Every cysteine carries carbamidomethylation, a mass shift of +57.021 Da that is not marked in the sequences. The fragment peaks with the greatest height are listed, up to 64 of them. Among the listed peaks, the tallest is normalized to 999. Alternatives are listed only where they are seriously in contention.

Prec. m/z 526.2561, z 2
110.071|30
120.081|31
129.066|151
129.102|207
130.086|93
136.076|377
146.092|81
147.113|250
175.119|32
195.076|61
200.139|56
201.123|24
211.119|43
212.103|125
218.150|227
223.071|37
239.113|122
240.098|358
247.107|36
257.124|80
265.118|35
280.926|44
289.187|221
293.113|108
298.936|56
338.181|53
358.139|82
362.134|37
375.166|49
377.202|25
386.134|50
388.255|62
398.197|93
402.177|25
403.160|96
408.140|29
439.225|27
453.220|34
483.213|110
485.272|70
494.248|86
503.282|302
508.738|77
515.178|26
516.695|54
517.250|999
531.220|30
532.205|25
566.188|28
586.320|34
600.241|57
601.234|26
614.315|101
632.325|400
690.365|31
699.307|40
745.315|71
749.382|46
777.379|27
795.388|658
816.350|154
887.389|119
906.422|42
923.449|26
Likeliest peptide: QQYES[+27.9949]VAAK
Est. probability: 90%
Close rivals: none found
Mods: formylation on S5; Chemical formula: C45H70N12O17; Calculated monoisotopic mass: 1050.4982 Da; Bonds covered: 8 of 8; Protein: Vimentin (VIM, P08670); Residues: 274-282
Peak assignments:
y1-H2O 129.102
y1-NH3 130.086
Y immonium 136.076
y1 147.113
y2-H2O 200.139
y2-NH3 201.123
y2 218.150
b2-H2O 239.113
b2-NH3 240.098
b2 257.124
YE-CO internal 265.118
y3 289.187
YE internal 293.113
y4 388.255
y7(2+) 398.197
b3-H2O 402.177
b3-NH3 403.160
YES[+27.9949] internal 408.140
y8-H2O(2+) 453.220
y5-H2O 485.272
y5 503.282
parent-H2O(2+) 517.250
b4-H2O 531.220
b4-NH3 532.205
y6-H2O 614.315
y6 632.325
b6-H2O 745.315
y7-H2O 777.379
y7 795.388
b7-H2O 816.350
b8-H2O 887.389
y8-NH3 906.422
y8 923.449

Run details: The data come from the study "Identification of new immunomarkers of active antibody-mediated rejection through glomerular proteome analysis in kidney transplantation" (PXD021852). This one is from Homo sapiens. Conditions of this sample: material: laser-microdissected glomeruli from FFPE kidney allograft biopsy. The protease here was trypsin. Measured on Orbitrap Fusion Lumos.